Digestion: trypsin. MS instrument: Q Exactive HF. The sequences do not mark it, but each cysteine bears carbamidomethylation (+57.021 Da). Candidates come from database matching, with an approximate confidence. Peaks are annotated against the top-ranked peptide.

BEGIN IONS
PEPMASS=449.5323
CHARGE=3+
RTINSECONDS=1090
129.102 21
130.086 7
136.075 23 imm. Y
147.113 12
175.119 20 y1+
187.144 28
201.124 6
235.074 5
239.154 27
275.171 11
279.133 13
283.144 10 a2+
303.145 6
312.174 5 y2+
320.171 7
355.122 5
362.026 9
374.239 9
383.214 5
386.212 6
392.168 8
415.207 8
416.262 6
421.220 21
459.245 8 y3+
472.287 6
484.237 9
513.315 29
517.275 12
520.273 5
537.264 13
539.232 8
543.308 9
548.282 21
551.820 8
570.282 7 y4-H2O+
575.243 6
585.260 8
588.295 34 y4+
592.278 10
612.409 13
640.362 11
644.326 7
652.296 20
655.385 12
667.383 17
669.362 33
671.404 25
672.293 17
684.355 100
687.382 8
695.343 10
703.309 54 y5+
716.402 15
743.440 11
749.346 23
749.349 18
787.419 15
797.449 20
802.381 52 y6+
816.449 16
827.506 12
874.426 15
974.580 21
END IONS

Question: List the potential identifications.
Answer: FYSM(ox)VDEFHR
Estimated probability: 99%

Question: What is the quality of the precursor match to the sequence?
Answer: Computed m/z 449.5327, giving -0.8 ppm error.